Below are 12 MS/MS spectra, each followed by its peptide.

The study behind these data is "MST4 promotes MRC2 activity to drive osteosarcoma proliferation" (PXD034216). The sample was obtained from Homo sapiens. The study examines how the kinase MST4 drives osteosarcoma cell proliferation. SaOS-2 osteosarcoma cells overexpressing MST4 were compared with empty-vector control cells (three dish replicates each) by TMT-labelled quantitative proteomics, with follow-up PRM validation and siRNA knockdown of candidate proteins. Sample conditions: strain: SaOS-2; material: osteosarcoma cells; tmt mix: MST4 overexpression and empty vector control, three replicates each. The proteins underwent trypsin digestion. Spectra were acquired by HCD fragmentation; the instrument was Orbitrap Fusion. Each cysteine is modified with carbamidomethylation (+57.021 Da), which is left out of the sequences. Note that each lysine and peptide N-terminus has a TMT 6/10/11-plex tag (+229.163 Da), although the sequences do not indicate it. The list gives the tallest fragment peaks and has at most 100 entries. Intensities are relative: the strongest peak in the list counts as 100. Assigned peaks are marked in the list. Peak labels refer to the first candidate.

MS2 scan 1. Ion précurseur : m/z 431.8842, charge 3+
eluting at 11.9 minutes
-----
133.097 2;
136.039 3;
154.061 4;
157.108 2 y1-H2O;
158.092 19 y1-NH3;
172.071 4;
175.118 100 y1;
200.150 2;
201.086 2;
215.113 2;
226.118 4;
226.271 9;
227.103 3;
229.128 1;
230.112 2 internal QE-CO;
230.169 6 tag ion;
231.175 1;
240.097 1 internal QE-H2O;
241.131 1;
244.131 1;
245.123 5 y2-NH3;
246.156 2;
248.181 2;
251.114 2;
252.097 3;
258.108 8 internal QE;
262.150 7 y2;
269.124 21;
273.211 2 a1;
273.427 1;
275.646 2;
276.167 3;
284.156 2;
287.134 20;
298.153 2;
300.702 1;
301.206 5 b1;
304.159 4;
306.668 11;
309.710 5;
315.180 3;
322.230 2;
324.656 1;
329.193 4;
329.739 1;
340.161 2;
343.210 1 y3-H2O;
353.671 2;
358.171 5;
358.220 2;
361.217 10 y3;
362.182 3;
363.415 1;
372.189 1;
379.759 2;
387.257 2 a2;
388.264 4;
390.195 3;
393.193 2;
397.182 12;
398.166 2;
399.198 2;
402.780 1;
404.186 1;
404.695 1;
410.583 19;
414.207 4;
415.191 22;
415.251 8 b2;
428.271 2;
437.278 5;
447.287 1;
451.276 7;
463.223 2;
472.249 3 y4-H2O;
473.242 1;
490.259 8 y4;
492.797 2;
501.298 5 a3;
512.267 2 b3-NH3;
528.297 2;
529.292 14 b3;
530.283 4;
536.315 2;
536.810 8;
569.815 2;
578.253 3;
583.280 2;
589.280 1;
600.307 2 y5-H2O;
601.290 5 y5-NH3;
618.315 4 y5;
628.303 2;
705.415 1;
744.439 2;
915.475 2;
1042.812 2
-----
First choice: ANNM(ox)QEVSR
Confidence in the match: secure, 99%
Formula: C48[13C]4H89N16[15N]O19S; Precursor error: -2.9 ppm; Observed mass: 1292.631 Da; Order taken from the database: none

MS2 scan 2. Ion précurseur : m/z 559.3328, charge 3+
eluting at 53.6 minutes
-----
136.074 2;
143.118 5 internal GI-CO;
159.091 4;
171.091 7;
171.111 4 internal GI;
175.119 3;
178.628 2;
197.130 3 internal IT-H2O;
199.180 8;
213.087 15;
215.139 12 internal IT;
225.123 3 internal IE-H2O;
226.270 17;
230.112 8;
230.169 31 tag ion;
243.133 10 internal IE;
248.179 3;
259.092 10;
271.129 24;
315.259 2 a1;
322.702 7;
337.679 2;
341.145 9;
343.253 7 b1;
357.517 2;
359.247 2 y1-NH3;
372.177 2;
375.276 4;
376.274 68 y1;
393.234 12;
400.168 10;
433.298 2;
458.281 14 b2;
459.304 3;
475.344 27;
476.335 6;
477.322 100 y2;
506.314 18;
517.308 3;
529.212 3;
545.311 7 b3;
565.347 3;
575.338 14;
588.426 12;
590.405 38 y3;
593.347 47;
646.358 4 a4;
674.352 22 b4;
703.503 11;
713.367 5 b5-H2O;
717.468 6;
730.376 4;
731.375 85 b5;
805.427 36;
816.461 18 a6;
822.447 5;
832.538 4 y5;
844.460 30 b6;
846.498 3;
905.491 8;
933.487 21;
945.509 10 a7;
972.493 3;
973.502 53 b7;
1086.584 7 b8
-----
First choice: LDSEGIELITK
Confidence in the match: secure, 99%
Formula: C69[13C]8H132N14[15N]2O24; Precursor error: -2.6 ppm; Observed mass: 1674.977 Da; Order taken from the database: none

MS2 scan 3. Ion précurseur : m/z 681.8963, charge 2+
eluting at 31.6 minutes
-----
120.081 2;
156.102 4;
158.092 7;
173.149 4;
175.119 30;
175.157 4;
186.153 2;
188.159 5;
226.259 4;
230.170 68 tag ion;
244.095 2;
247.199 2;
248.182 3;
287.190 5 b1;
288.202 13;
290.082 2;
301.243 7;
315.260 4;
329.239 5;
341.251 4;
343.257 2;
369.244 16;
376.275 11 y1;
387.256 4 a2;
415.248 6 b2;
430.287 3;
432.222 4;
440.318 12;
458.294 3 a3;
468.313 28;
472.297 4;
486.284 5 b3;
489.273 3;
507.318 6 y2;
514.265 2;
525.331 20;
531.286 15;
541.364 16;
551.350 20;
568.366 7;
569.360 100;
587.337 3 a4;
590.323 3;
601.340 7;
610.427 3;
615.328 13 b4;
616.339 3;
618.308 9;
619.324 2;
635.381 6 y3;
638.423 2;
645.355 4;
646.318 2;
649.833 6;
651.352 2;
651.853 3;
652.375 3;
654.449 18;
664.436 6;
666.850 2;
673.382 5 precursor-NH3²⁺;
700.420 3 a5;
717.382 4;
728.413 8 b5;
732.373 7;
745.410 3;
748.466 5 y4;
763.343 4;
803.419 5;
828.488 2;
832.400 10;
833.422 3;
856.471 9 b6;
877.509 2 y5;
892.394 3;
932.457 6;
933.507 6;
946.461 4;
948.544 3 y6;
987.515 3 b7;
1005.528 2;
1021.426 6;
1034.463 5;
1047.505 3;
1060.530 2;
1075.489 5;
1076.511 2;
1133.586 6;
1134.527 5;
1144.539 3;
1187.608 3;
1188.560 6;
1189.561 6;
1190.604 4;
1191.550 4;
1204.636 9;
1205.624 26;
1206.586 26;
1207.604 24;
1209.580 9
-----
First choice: GQAELQMK
Confidence in the match: probable, 90%
Formula: C53[13C]8H105N13[15N]2O17S; Precursor error: +2.8 ppm; Observed mass: 1361.778 Da; Order taken from the database: none

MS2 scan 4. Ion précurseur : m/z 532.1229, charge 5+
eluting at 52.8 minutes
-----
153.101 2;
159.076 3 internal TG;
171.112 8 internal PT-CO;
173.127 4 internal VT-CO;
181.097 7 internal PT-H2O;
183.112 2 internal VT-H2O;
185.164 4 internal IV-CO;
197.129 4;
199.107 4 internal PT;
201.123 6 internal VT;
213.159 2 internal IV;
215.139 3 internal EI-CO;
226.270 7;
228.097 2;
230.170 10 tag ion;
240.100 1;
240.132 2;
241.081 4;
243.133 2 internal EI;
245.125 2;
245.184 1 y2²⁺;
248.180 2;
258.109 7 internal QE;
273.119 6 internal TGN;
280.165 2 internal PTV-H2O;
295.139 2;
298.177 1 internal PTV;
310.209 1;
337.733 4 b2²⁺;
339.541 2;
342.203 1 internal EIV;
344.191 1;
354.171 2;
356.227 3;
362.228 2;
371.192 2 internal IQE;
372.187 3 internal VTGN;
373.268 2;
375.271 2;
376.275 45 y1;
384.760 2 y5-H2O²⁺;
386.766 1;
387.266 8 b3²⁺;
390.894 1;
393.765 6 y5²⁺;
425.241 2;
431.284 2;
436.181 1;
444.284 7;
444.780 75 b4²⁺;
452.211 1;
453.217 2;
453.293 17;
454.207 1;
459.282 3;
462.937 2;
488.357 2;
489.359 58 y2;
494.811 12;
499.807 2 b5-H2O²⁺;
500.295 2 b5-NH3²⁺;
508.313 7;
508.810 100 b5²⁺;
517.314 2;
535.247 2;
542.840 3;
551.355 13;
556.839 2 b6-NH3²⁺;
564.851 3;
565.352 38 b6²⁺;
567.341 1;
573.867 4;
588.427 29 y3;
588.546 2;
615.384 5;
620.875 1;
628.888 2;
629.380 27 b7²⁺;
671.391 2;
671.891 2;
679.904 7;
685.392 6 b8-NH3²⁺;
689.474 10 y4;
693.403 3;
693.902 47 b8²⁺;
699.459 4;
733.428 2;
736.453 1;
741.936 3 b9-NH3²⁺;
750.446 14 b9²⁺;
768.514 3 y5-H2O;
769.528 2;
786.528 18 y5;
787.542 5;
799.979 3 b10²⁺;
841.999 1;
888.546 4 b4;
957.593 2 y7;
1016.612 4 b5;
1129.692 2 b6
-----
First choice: SKVDQIQEIVTGNPTVIK
Confidence in the match: secure, 99%
Formula: C110[13C]12H209N26[15N]3O35; Precursor error: +0.1 ppm; Observed mass: 2655.578 Da; Order taken from the database: S1-K2, G12-N13

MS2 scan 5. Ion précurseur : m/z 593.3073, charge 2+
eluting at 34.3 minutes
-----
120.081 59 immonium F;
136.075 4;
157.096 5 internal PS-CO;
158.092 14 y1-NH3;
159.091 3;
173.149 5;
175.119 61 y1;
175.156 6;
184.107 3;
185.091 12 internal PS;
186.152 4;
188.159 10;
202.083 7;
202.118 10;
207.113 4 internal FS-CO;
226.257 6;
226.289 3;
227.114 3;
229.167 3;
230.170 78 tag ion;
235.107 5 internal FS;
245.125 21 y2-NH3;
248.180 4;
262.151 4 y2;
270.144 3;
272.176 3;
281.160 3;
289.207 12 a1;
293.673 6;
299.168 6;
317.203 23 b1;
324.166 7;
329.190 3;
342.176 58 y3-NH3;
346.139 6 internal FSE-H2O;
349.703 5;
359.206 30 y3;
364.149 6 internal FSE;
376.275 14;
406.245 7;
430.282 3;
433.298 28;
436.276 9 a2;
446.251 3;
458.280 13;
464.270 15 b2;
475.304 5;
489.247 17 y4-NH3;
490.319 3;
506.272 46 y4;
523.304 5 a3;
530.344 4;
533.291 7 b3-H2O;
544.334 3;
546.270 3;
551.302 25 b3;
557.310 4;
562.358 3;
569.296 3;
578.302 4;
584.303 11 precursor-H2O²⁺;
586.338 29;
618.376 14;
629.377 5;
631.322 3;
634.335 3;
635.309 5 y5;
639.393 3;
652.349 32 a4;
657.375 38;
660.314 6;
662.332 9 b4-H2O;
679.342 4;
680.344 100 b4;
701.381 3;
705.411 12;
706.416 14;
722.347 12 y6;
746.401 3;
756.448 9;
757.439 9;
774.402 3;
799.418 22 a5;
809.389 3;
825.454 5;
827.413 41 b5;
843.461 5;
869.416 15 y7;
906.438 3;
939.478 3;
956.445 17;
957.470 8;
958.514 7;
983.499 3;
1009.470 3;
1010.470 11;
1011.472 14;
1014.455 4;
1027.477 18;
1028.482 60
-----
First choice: SFSEFPSR
Confidence in the match: secure, 99%
Formula: C51[13C]4H81N12[15N]O16; Precursor error: -2.4 ppm; Observed mass: 1184.600 Da; Order taken from the database: none

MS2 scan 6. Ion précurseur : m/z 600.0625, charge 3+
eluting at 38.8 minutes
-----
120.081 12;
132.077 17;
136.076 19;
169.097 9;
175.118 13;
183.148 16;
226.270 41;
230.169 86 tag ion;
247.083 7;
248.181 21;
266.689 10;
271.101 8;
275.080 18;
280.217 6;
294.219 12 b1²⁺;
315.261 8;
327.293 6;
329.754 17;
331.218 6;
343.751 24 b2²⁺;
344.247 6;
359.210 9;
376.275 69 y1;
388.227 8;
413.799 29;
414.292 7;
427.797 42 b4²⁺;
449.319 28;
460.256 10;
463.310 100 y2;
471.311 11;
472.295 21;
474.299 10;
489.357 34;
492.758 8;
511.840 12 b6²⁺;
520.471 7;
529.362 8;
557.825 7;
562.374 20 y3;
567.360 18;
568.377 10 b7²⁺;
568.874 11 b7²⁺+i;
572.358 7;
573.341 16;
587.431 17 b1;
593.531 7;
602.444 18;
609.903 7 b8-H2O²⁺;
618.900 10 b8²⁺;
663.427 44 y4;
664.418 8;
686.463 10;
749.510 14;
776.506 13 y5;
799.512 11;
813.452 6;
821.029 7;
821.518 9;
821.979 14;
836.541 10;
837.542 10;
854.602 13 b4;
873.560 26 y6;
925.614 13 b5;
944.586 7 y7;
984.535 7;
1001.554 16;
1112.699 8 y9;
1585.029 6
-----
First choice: KVPAAPITVSK
Confidence in the match: secure, 99%
Formula: C75[13C]12H151N16[15N]3O20; Precursor error: -2.2 ppm; Observed mass: 1797.166 Da; Order taken from the database: P3-A4

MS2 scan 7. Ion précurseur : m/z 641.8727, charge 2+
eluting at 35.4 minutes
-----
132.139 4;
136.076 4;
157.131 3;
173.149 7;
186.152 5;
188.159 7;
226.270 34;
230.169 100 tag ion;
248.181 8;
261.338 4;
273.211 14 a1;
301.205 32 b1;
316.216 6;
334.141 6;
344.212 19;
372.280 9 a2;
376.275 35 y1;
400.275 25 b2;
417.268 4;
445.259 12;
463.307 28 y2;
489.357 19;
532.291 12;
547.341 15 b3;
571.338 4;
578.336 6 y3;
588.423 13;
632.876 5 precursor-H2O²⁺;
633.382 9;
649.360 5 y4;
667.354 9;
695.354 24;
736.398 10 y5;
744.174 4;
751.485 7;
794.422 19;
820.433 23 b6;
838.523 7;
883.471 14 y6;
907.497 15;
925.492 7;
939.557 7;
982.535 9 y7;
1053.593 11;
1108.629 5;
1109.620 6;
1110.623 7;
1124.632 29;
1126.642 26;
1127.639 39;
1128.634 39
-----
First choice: AVFSADSK
Confidence in the match: secure, 99%
Formula: C52[13C]8H97N11[15N]2O17; Precursor error: -2.0 ppm; Observed mass: 1281.731 Da; Order taken from the database: none

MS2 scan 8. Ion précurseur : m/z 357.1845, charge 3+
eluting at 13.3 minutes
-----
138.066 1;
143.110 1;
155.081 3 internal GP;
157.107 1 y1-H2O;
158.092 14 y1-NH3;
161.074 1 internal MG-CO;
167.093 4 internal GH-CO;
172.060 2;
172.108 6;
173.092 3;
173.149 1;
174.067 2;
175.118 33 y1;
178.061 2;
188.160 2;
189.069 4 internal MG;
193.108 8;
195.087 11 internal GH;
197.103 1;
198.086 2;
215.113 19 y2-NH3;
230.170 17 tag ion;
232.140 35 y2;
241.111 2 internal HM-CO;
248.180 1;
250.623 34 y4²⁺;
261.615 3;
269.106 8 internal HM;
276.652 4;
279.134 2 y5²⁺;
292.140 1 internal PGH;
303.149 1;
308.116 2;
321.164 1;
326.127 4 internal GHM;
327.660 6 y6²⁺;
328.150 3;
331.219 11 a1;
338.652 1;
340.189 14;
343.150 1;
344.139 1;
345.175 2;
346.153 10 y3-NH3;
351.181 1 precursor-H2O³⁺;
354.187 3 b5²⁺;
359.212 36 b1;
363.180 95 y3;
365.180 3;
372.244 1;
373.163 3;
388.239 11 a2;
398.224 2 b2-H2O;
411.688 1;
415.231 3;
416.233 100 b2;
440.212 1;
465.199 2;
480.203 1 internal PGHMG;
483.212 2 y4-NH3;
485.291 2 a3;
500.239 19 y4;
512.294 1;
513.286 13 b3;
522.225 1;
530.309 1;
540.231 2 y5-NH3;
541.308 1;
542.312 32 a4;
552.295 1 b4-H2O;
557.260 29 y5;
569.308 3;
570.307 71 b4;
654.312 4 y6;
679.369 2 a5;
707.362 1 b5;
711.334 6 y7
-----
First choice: EGPGHMGR
Confidence in the match: secure, 99%
Formula: C41[13C]4H73N14[15N]O13S; Precursor error: -1.9 ppm; Observed mass: 1068.532 Da; Order taken from the database: none

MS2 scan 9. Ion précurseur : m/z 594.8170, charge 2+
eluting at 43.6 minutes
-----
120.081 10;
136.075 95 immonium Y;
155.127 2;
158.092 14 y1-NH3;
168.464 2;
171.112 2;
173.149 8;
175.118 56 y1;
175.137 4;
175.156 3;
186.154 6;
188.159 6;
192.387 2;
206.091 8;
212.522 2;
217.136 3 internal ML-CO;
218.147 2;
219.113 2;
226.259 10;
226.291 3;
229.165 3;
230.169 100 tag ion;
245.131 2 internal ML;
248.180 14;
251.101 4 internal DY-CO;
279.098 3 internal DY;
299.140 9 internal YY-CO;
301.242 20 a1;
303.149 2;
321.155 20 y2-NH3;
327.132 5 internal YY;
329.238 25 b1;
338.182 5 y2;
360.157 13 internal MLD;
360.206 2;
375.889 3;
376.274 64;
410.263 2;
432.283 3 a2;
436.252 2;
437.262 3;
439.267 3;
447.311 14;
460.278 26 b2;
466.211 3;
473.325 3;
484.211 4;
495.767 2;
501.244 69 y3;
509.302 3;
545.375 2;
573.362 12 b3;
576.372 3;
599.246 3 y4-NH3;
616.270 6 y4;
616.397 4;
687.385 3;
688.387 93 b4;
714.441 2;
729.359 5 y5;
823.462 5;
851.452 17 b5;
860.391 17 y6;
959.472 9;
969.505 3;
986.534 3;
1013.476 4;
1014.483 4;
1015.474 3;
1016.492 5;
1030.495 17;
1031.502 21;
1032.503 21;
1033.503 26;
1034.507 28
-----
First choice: VMLDYYR
Confidence in the match: secure, 99%
Formula: C52[13C]4H86N11[15N]O14S; Precursor error: -1.4 ppm; Observed mass: 1187.619 Da; Order taken from the database: none

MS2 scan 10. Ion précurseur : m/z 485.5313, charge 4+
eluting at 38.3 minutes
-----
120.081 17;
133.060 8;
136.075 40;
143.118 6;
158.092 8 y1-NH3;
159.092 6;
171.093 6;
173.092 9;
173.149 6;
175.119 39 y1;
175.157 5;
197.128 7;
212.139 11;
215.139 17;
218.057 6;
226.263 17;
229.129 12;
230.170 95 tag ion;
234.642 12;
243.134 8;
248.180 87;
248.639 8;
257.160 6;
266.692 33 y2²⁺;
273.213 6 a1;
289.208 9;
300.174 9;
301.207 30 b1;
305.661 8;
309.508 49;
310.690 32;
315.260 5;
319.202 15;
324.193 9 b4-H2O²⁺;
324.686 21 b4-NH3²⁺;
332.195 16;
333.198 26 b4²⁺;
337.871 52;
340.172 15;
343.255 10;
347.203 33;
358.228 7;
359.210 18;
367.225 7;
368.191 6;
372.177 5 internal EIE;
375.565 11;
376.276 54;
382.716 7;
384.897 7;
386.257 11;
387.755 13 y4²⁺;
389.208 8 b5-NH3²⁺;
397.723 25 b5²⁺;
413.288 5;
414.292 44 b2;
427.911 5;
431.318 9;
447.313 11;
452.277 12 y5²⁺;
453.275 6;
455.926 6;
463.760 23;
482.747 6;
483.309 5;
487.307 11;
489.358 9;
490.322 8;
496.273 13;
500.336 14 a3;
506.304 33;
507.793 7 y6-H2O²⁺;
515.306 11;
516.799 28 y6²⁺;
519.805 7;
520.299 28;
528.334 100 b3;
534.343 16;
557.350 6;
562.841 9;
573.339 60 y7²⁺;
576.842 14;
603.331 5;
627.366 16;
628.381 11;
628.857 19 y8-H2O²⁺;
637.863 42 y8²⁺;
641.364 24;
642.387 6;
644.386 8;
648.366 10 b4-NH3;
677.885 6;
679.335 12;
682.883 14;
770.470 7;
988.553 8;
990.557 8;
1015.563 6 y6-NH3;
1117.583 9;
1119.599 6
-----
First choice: ALNHEIEELEKR
Confidence in the match: secure, 99%
Formula: C79[13C]8H145N21[15N]2O26; Precursor error: +1.1 ppm; Observed mass: 1938.096 Da; Order taken from the database: L9-E10

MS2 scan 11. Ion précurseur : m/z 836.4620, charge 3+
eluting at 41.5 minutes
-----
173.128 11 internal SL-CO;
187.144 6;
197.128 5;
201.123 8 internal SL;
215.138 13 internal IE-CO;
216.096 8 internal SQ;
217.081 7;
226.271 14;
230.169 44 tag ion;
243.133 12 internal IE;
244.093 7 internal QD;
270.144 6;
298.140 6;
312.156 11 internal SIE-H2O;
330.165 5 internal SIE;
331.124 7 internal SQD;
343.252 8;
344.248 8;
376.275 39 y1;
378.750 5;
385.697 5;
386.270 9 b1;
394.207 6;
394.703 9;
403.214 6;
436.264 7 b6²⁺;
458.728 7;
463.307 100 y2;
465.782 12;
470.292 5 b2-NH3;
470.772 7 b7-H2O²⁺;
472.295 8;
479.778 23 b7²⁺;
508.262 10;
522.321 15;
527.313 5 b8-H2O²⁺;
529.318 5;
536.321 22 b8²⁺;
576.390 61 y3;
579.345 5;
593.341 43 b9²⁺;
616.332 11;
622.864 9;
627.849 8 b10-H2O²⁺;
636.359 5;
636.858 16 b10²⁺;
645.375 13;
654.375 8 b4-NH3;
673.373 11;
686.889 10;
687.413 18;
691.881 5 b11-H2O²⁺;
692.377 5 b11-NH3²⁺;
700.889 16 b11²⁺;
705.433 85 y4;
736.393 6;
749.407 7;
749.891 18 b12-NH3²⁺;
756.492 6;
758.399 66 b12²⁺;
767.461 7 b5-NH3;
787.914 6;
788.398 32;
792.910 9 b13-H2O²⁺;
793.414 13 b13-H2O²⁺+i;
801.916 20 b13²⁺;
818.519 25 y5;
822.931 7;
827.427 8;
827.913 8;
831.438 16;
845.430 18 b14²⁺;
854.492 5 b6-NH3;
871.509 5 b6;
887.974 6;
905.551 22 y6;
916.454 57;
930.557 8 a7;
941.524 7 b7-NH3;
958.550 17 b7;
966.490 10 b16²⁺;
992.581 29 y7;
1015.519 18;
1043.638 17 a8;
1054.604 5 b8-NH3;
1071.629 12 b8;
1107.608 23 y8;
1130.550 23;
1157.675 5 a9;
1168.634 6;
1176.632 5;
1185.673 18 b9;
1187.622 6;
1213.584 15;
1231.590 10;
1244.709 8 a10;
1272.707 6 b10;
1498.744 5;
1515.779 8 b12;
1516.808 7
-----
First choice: RTPSLSSLNSQDSSIEISK
Confidence in the match: secure, 99%
Formula: C100[13C]8H185N27[15N]2O38; Precursor error: -0.1 ppm; Observed mass: 2506.364 Da; Order taken from the database: T2-S6

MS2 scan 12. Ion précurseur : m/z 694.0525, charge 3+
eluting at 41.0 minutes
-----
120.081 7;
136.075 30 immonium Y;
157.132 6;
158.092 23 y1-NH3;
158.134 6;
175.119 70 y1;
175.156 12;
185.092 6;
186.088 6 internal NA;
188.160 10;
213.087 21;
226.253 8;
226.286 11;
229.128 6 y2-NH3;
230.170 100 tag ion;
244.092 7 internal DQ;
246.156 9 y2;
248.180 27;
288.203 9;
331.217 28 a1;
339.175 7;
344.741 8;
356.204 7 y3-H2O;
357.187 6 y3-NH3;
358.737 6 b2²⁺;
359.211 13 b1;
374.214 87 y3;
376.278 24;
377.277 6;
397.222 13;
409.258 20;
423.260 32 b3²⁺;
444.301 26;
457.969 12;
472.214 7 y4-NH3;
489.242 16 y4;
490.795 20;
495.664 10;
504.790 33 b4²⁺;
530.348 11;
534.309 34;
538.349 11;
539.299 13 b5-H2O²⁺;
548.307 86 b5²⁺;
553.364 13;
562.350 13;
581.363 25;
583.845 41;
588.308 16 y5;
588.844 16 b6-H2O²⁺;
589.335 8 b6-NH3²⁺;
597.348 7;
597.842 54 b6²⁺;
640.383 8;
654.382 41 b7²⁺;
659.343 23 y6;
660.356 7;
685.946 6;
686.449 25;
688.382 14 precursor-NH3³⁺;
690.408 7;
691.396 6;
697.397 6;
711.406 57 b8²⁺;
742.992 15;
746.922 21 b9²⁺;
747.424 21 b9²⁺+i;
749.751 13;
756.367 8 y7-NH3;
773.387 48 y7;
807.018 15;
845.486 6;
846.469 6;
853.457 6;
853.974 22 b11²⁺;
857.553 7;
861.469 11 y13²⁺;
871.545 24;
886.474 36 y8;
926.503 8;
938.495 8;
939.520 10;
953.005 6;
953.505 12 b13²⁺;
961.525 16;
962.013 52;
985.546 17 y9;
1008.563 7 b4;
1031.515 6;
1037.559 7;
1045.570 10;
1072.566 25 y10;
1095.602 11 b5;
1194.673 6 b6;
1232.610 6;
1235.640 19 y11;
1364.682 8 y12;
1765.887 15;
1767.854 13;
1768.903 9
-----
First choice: EKEYSVLNAVDQAR
Confidence in the match: secure, 99%
Formula: C85[13C]8H152N22[15N]2O29; Precursor error: -0.5 ppm; Observed mass: 2079.136 Da; Order taken from the database: none